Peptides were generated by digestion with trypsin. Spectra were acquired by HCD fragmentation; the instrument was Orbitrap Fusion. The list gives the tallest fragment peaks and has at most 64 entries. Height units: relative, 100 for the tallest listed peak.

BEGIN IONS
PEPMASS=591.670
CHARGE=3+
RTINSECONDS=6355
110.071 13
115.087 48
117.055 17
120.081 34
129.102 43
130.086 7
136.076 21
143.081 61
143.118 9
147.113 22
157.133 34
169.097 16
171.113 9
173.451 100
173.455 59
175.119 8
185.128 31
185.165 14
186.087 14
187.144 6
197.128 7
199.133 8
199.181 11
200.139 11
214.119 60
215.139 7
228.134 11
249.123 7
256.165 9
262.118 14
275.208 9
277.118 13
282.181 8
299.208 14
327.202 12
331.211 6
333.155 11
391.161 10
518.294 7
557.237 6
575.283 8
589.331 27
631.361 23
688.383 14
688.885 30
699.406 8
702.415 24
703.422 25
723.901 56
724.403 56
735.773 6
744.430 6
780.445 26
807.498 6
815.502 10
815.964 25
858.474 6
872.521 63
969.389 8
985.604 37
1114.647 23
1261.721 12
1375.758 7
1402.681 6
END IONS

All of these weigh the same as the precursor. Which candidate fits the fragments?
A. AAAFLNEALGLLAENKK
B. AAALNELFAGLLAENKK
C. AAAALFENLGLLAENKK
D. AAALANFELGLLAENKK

D fits best.

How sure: confident, 99%
Annotation:
a2	115.087
imm. F	120.081
y1-H2O	129.102
y1-NH3	130.086
b2	143.081
internal-LG-CO	143.118
y1	147.113
internal-AL-CO	157.133
internal-LG	171.113
internal-AL	185.128
internal-AN	186.087
b3	214.119
internal-FE-CO	249.123
internal-AAL	256.165
internal-NF	262.118
y2	275.208
internal-FE	277.118
a4	299.208
b4	327.202
internal-ANF	333.155
internal-NFE	391.161
y4	518.294
y5	589.331
y11^2	631.361
y12^2	688.383
y6	702.415
y13^2	723.901
y13^2 M+1	724.403
y14^2	780.445
y7	815.502
y15^2	815.964
y8	872.521
y9	985.604
y10	1114.647
y11	1261.721
y12	1375.758